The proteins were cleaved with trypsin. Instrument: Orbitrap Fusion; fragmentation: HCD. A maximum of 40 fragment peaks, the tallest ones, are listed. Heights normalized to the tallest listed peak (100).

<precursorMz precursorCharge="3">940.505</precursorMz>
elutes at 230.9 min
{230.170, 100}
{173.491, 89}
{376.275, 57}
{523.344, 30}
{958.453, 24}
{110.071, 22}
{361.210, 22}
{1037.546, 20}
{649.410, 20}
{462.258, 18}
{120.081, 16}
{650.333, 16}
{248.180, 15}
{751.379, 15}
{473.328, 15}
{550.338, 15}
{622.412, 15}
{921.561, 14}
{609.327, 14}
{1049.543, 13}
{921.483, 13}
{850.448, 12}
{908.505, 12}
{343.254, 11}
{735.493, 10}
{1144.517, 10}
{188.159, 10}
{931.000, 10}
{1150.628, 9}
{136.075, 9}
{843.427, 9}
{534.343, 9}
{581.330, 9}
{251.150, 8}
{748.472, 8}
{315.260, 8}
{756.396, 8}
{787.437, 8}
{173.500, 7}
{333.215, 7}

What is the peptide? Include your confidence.
(tmt)-TFGDTVAQVGDVLHLEC(cam)VVSSK(tmt)
P(correct): 99%

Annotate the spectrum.
imm. H: 110.071
imm. F: 120.081
cleaved tag: 230.170
y(1): 376.275
y(3): 550.338
y(4): 649.410
b(4): 650.333
y(5): 748.472
b(5): 751.379
b(6): 850.448
y(6): 908.505
b(7): 921.483
y(7): 1037.546
b(8): 1049.543
y(8): 1150.628
Probable second peptide in the scan: (tmt)-MTFFSDGELVFK(tmt) [z=2] - b(2) 462.258, y(2) 523.344, b(3) 609.327, y(3) 622.412, y(4) 735.493, b(4) 756.396, b(5) 843.427, y(6) 921.561, b(6) 958.453, b(8) 1144.517